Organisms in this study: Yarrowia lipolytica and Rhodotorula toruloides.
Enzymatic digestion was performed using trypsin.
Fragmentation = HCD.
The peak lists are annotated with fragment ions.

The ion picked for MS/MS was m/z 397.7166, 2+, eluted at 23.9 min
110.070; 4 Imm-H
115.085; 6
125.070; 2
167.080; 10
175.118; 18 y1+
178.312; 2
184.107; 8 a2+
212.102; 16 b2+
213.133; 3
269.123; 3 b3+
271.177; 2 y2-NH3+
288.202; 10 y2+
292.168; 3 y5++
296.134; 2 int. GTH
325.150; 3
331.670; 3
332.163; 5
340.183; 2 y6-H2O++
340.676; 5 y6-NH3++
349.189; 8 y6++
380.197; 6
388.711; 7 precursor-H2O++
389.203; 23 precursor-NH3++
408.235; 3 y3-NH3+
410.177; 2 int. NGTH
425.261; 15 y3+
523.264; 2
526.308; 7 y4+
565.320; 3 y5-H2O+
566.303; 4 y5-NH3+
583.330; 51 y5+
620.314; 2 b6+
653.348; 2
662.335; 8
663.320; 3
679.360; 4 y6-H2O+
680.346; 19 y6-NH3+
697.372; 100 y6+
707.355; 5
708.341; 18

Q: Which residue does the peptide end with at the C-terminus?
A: Arginine (R)

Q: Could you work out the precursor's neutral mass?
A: Multiplying (m/z − 1.00728) by 2 gives a neutral mass of 793.419 Da.

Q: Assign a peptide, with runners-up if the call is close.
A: PNGTHLR
Estimated confidence: almost certain

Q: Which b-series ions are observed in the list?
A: b2, b3 and b6.

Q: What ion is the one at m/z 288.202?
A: The annotation at m/z 288.202 is y2+, which stands for the last 2 residues (LR), charge 1+.

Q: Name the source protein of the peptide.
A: D-fructose-6-phosphate amidotransferase (FGENESH: predicted gene_2.173, A0A0K3C8F4, Rhodotorula toruloides), residues 1340 to 1346; the same sequence is also encoded elsewhere (other genes: 3).